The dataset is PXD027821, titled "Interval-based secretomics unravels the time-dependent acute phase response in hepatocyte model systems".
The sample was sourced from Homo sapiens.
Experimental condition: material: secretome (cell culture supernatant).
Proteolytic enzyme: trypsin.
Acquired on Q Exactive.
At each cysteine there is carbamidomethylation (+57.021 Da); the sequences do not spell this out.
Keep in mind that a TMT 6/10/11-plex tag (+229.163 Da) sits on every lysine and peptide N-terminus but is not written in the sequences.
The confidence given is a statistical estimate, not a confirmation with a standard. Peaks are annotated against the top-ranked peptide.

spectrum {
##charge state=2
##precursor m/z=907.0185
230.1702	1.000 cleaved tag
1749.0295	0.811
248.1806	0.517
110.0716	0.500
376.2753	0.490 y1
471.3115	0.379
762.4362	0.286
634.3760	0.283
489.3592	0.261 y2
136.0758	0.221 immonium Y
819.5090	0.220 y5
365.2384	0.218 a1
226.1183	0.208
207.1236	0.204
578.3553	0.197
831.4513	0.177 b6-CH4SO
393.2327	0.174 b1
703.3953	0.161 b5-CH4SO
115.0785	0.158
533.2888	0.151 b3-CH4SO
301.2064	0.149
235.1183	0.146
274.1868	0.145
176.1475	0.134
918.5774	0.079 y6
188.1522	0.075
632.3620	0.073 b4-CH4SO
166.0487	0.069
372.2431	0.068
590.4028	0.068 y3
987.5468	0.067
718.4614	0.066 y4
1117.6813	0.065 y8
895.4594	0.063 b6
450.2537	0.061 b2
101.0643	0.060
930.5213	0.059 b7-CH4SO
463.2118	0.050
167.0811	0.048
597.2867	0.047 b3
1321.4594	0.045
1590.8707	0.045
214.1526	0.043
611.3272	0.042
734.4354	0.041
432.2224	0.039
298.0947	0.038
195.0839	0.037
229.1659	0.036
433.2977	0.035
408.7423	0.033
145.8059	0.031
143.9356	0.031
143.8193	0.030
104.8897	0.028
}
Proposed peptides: {"YGM[+15.9949]VAQVTQTLK": "99%"}
Mass error: +0.2 ppm; Backbone bonds with an ion: 10 of 11; Precursor neutral mass: 1812.022 Da